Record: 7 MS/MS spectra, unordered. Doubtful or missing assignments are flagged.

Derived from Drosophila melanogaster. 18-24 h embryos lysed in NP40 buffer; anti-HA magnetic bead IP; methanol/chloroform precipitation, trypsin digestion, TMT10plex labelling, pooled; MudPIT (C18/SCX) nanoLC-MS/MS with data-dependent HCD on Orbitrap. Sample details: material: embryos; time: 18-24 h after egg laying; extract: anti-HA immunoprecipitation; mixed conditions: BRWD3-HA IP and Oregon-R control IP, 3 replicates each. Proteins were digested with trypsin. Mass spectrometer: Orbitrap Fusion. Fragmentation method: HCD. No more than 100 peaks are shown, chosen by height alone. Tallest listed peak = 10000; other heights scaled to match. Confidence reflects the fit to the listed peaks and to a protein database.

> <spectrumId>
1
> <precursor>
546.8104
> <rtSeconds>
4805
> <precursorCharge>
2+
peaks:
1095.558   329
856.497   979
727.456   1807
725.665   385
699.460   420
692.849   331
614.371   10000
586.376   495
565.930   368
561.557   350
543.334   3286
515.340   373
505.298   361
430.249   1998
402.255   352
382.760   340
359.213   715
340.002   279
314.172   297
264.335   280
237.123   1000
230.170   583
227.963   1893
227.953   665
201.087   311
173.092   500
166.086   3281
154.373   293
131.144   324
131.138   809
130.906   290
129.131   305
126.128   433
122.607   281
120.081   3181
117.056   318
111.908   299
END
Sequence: (+229.16)-EAIAIEAF, firm
Mods: a TMT 6/10/11-plex tag on the N-terminus; Precursor mass error: -0.3 ppm; Taxon: Drosophila melanogaster
Ions assigned:
m/z 120.081: imm. F
m/z 126.128: reporter
m/z 129.131: reporter
m/z 131.138: reporter
m/z 131.144: reporter
m/z 166.086: y1
m/z 173.092: EA-CO internal
m/z 201.087: EA internal
m/z 230.170: whole tag
m/z 237.123: y2
m/z 314.172: AIE internal
m/z 359.213: b1
m/z 402.255: a2
m/z 430.249: b2
m/z 515.340: a3
m/z 543.334: b3
m/z 586.376: a4
m/z 614.371: b4
m/z 699.460: a5
m/z 727.456: b5
m/z 856.497: b6

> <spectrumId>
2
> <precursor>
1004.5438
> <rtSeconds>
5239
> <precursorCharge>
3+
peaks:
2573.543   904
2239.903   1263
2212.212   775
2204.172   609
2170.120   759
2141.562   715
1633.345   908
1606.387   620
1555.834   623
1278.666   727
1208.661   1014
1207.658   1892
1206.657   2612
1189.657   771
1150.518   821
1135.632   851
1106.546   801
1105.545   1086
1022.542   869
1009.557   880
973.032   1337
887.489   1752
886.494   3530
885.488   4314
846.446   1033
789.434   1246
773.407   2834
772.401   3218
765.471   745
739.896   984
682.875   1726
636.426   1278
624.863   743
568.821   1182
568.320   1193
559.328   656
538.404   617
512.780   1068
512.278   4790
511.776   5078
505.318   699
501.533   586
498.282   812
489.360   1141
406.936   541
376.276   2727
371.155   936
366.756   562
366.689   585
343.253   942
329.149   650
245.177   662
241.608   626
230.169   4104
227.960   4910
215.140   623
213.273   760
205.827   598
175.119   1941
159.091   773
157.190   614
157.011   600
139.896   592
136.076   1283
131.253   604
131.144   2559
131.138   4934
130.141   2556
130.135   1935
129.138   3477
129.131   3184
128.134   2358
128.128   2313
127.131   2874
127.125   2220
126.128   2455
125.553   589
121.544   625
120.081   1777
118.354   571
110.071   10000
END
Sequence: (+229.16)-LAQDDLHIIDNVDIPTGDAEFLK(+229.16) selected as M+1, firm
Mods: a TMT 6/10/11-plex tag on the N-terminus and a TMT 6/10/11-plex tag on K23; Taxon: Drosophila melanogaster
Ions assigned:
m/z 110.071: imm. H
m/z 120.081: imm. F
m/z 126.128: reporter
m/z 127.125: reporter
m/z 127.131: reporter
m/z 128.128: reporter
m/z 128.134: reporter
m/z 129.131: reporter
m/z 129.138: reporter
m/z 130.135: reporter
m/z 130.141: reporter
m/z 131.138: reporter
m/z 131.144: reporter
m/z 230.169: whole tag
m/z 343.253: b1
m/z 371.155: PTGD internal
m/z 376.276: y1
m/z 489.360: y2
m/z 511.776: b7²⁺
m/z 512.278: b7²⁺ 13C
m/z 512.780: b7²⁺ 13C2
m/z 568.320: b8²⁺
m/z 568.821: b8²⁺ 13C
m/z 624.863: b9²⁺
m/z 636.426: y3
m/z 765.471: y4
m/z 772.401: b5
m/z 773.407: b5 13C
m/z 846.446: b13²⁺
m/z 885.488: b6
m/z 886.494: b6 13C
m/z 1022.542: b7
m/z 1135.632: b8
m/z 1206.657: y9
m/z 1207.658: y9 13C
m/z 1208.661: y9 13C2

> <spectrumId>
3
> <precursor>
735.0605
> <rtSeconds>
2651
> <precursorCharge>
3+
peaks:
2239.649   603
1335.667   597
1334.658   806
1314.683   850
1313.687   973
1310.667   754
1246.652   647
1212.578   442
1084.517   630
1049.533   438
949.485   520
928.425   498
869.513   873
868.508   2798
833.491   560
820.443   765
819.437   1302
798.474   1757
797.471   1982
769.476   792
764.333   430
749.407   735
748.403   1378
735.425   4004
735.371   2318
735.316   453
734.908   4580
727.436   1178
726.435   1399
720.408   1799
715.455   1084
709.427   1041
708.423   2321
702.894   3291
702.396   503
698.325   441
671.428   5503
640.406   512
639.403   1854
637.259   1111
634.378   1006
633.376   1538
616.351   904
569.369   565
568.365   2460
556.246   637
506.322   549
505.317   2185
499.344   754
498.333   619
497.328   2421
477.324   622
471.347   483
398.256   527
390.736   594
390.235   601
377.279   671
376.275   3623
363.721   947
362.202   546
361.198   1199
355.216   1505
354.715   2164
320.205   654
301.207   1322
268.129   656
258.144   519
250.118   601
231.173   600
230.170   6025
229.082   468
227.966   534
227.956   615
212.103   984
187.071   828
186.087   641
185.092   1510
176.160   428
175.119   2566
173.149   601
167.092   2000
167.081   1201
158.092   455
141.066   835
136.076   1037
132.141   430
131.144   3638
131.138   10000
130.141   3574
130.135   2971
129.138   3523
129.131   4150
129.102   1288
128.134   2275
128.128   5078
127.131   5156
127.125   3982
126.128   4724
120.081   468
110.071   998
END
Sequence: (+229.16)-APVAASAAPSTTEADQEK(+229.16) selected as M+1, firm
Mods: a TMT 6/10/11-plex tag on the N-terminus and a TMT 6/10/11-plex tag on K18
Ions assigned:
m/z 126.128: reporter
m/z 127.125: reporter
m/z 127.131: reporter
m/z 128.128: reporter
m/z 128.134: reporter
m/z 129.131: reporter
m/z 129.138: reporter
m/z 130.135: reporter
m/z 130.141: reporter
m/z 131.138: reporter
m/z 131.144: reporter
m/z 132.141: reporter 13C
m/z 230.170: whole tag
m/z 231.173: whole tag 13C
m/z 301.207: b1
m/z 376.275: y1
m/z 377.279: y1 13C
m/z 398.256: b2
m/z 497.328: b3
m/z 498.333: b3 13C
m/z 505.317: y2
m/z 506.322: y2 13C
m/z 568.365: b4
m/z 569.369: b4 13C
m/z 616.351: y3-NH3
m/z 633.376: y3
m/z 634.378: y3 13C
m/z 639.403: b5
m/z 640.406: b5 13C
m/z 708.423: b6-H2O
m/z 709.427: b6-H2O 13C
m/z 726.435: b6
m/z 727.436: b6 13C
m/z 748.403: y4
m/z 749.407: y4 13C
m/z 769.476: a7
m/z 797.471: b7
m/z 798.474: b7 13C
m/z 819.437: y5
m/z 820.443: y5 13C
m/z 868.508: b8
m/z 869.513: b8 13C
m/z 1049.533: y7
m/z 1334.658: y10
m/z 1335.667: y10 13C

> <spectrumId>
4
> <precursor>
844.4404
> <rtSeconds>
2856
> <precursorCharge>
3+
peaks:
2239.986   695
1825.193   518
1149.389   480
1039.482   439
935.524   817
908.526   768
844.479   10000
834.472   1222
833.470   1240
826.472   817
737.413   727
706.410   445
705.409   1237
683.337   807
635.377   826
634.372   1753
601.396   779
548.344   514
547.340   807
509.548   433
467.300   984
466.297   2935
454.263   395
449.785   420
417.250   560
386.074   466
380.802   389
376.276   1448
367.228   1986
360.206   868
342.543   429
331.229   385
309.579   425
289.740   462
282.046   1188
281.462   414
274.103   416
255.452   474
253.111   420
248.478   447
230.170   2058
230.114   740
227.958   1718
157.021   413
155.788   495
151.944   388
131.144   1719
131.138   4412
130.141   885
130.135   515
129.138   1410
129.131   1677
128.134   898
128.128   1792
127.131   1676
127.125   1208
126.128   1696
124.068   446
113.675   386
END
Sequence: (+229.16)-HVPSSLGSGEDSAAATGAASGNK(+229.16) selected as M+2, good
Mods: a TMT 6/10/11-plex tag on the N-terminus and a TMT 6/10/11-plex tag on K23; Taxon: Drosophila melanogaster
Ions assigned:
m/z 126.128: reporter
m/z 127.125: reporter
m/z 127.131: reporter
m/z 128.128: reporter
m/z 128.134: reporter
m/z 129.131: reporter
m/z 129.138: reporter
m/z 130.135: reporter
m/z 130.141: reporter
m/z 131.138: reporter
m/z 131.144: reporter
m/z 230.114: SAA internal
m/z 230.170: whole tag
m/z 274.103: SGE internal
m/z 360.206: b5-H2O²⁺
m/z 367.228: b1
m/z 376.276: y1
m/z 454.263: b7²⁺
m/z 466.297: b2
m/z 467.300: b2 13C
m/z 547.340: y3
m/z 548.344: y3 13C
m/z 634.372: y4
m/z 635.377: y4 13C
m/z 705.409: y5
m/z 706.410: y5 13C
m/z 737.413: b5
m/z 833.470: y7
m/z 834.472: y7 13C

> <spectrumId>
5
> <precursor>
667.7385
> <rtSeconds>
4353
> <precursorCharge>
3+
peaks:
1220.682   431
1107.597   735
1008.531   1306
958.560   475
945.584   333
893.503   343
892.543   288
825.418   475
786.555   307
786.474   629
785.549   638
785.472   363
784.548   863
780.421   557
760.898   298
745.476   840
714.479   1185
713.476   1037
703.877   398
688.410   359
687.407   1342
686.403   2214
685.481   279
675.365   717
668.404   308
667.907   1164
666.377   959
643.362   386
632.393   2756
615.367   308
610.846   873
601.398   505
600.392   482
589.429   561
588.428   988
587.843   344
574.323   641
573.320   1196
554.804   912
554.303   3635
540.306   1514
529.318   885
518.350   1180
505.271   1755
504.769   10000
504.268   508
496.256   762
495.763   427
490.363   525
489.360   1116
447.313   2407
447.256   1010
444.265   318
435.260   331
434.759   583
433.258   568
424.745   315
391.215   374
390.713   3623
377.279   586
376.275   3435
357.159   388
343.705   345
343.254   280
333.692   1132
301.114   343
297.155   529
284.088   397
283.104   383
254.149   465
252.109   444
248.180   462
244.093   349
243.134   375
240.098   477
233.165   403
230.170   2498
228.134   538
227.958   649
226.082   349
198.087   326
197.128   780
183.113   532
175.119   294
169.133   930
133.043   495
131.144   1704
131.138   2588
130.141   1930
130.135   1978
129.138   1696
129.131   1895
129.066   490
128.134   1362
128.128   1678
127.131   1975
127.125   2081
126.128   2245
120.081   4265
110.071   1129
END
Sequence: (+229.16)-ASAGGLVTAVC(+57.02)PVVIK(+229.16) selected as M+1, good
Mods: a TMT 6/10/11-plex tag on the N-terminus, carbamidomethylation on C11 and a TMT 6/10/11-plex tag on K16; Taxon: Drosophila melanogaster
Ions assigned:
m/z 126.128: reporter
m/z 127.125: reporter
m/z 127.131: reporter
m/z 128.128: reporter
m/z 128.134: reporter
m/z 129.131: reporter
m/z 129.138: reporter
m/z 130.135: reporter
m/z 130.141: reporter
m/z 131.138: reporter
m/z 131.144: reporter
m/z 133.043: imm. C(cam)
m/z 230.170: whole tag
m/z 376.275: y1
m/z 377.279: y1 13C
m/z 489.360: y2
m/z 490.363: y2 13C
m/z 573.320: b5
m/z 574.323: b5 13C
m/z 588.428: y3
m/z 589.429: y3 13C
m/z 686.403: b6
m/z 687.407: b6 13C
m/z 688.410: b6 13C2
m/z 784.548: y5
m/z 785.472: b7
m/z 785.549: y5 13C
m/z 786.474: b7 13C
m/z 786.555: y5 13C2

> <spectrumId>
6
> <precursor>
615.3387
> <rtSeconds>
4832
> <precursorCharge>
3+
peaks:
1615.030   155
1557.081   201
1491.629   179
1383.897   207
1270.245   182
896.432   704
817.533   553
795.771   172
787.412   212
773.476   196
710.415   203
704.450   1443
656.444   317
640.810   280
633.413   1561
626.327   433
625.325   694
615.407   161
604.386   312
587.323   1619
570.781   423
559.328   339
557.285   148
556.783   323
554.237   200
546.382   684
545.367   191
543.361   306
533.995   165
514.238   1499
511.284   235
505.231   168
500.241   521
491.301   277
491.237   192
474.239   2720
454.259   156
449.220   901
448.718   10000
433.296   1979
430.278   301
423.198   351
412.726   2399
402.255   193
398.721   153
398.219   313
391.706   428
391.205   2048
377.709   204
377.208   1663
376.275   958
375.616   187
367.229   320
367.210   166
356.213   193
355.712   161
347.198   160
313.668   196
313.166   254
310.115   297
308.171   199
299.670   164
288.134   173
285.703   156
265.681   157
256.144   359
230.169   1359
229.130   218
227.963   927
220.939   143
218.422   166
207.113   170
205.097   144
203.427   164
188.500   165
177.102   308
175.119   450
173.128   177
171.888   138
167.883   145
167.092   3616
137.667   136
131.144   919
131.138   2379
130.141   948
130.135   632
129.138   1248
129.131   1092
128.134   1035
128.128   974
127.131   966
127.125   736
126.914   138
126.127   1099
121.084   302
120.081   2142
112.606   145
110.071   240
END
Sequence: (+229.16)-EDLH(+57.02)DMLASLGK(+229.16), fair
Ions assigned:
m/z 110.071: imm. H
m/z 126.127: reporter
m/z 127.125: reporter
m/z 127.131: reporter
m/z 128.128: reporter
m/z 128.134: reporter
m/z 129.131: reporter
m/z 129.138: reporter
m/z 130.135: reporter
m/z 130.141: reporter
m/z 131.138: reporter
m/z 131.144: reporter
m/z 230.169: whole tag
m/z 308.171: LH(+57.02) internal
m/z 310.115: H(+57.02)D internal
m/z 376.275: y1
m/z 391.205: b4²⁺
m/z 391.706: b4²⁺ 13C
m/z 423.198: DLH(+57.02) internal
m/z 433.296: y2
m/z 448.718: b5²⁺
m/z 449.220: b5²⁺ 13C
m/z 474.239: b2
m/z 505.231: b6-H2O²⁺
m/z 514.238: b6²⁺
m/z 546.382: y3
m/z 554.237: LH(+57.02)DM internal
m/z 559.328: a3
m/z 570.781: b7²⁺
m/z 587.323: b3
m/z 615.407: y4-H2O
m/z 633.413: y4
m/z 640.810: b9-H2O²⁺
m/z 704.450: y5
m/z 817.533: y6
m/z 896.432: b5

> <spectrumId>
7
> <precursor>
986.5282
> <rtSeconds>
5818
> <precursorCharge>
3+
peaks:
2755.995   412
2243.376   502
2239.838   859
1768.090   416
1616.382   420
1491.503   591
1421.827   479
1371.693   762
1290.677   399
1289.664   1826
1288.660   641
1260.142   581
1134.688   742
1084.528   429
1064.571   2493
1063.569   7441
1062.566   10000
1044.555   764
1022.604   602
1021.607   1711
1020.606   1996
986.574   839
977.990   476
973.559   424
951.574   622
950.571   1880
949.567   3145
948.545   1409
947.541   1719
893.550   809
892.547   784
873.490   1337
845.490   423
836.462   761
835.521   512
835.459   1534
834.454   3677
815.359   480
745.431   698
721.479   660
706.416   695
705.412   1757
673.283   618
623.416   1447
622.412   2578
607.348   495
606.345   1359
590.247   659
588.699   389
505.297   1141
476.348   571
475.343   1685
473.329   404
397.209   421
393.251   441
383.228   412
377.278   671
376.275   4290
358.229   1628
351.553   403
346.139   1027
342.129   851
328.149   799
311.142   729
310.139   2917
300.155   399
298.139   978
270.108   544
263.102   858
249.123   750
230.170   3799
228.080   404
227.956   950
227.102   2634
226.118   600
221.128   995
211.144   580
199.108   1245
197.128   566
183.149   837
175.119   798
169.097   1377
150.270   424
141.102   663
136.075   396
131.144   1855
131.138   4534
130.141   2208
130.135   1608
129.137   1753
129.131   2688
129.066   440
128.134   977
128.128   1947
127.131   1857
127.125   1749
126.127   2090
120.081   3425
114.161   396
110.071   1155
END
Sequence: (+229.16)-QFTVELDPETFDTAIAGGNVFVK(+229.16) selected as M+1, firm
Mods: a TMT 6/10/11-plex tag on the N-terminus and a TMT 6/10/11-plex tag on K23; Taxon: Drosophila melanogaster
Ions assigned:
m/z 120.081: imm. F
m/z 126.127: reporter
m/z 127.125: reporter
m/z 127.131: reporter
m/z 128.128: reporter
m/z 128.134: reporter
m/z 129.066: AG internal
m/z 129.131: reporter
m/z 129.137: reporter
m/z 130.135: reporter
m/z 130.141: reporter
m/z 131.138: reporter
m/z 131.144: reporter
m/z 199.108: PE-CO internal
m/z 221.128: FT-CO internal
m/z 227.102: PE internal
m/z 230.170: whole tag
m/z 249.123: FT internal
m/z 263.102: FD internal
m/z 310.139: PET-H2O internal
m/z 311.142: PET-H2O internal 13C
m/z 328.149: PET internal
m/z 342.129: DPE internal
m/z 358.229: b1
m/z 376.275: y1
m/z 377.278: y1 13C
m/z 475.343: y2
m/z 476.348: y2 13C
m/z 505.297: b2
m/z 590.247: PETFD internal
m/z 606.345: b3
m/z 607.348: b3 13C
m/z 622.412: y3
m/z 623.416: y3 13C
m/z 705.412: b4
m/z 706.416: b4 13C
m/z 721.479: y4
m/z 834.454: b5
m/z 835.459: b5 13C
m/z 835.521: y5
m/z 836.462: b5 13C2
m/z 892.547: y6
m/z 893.550: y6 13C
m/z 947.541: b6
m/z 948.545: b6 13C
m/z 949.567: y7
m/z 950.571: y7 13C
m/z 951.574: y7 13C2
m/z 1020.606: y8
m/z 1021.607: y8 13C
m/z 1022.604: y8 13C2
m/z 1044.555: b7-H2O
m/z 1062.566: b7
m/z 1063.569: b7 13C
m/z 1064.571: b7 13C2
m/z 1288.660: b9
m/z 1289.664: b9 13C
m/z 1290.677: b9 13C2
m/z 1371.693: b10-H2O